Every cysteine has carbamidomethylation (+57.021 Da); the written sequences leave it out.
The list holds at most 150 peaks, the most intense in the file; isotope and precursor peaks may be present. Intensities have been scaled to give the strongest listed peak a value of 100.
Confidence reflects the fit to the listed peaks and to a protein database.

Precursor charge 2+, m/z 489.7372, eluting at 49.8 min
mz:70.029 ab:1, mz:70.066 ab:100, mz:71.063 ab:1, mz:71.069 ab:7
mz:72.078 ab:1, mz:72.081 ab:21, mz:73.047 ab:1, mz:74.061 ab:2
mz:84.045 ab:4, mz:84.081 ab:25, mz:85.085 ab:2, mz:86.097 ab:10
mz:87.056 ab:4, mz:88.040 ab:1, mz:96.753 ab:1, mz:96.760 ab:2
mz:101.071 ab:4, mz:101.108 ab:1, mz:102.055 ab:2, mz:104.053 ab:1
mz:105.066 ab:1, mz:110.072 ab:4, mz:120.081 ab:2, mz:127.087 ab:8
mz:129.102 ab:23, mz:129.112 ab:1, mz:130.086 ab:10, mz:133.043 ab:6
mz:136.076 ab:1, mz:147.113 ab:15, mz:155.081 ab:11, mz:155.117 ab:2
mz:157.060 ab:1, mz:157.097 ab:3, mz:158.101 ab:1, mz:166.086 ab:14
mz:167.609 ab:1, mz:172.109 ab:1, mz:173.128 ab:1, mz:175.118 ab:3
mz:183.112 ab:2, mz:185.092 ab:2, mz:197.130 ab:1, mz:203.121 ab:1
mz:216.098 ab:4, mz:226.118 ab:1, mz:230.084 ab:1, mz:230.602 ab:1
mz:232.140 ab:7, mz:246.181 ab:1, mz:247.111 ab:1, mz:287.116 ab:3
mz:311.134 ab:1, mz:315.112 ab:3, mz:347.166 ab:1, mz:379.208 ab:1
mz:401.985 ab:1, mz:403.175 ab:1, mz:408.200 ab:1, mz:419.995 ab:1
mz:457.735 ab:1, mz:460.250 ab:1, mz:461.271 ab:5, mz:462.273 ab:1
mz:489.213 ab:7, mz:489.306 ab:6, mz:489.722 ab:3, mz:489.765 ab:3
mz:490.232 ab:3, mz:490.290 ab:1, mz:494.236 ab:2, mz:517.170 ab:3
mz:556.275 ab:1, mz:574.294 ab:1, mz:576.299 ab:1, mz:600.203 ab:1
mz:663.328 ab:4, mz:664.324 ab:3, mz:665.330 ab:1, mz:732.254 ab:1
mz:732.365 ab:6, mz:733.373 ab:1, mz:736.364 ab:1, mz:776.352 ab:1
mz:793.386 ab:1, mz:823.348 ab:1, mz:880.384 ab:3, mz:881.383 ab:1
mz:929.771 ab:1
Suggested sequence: VM[Oxidation]GTNIDGR
Confidence: very strong, 99%
Next best: none close
Elemental formula: C38H67N13O15S | Intensity explained: 16% | Bonds covered: 6 of 8 | Order taken from the database: V1-M2, G3-T4
Ion assignments:
| m/z | ion |
|---|---|
| 72.081 | imm. V |
| 86.097 | imm. L/I |
| 232.140 | y2 |
| 732.365 | y7 |
| 87.056 | imm. N |
| 175.118 | y1 |
| 183.112 | b2-64 |
| 74.061 | imm. T |
| 733.373 | y7 M+1 |
| 574.294 | y5 |
| 247.111 | b2 |
| 347.166 | y3 |
| 104.053 | imm. M |
| 457.735 | precursor-64^2+ |
| 129.112 | imm. R |
| 460.250 | y4 |
| 88.040 | imm. D |

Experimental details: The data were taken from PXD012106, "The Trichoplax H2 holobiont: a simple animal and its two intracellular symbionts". This one is from Trichoplax sp. H2. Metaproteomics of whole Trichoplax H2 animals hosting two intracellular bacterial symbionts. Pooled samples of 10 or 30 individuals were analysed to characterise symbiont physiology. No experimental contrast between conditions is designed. Proteins were digested with trypsin. Mass spectrometer: Q Exactive. Fragmentation method: HCD.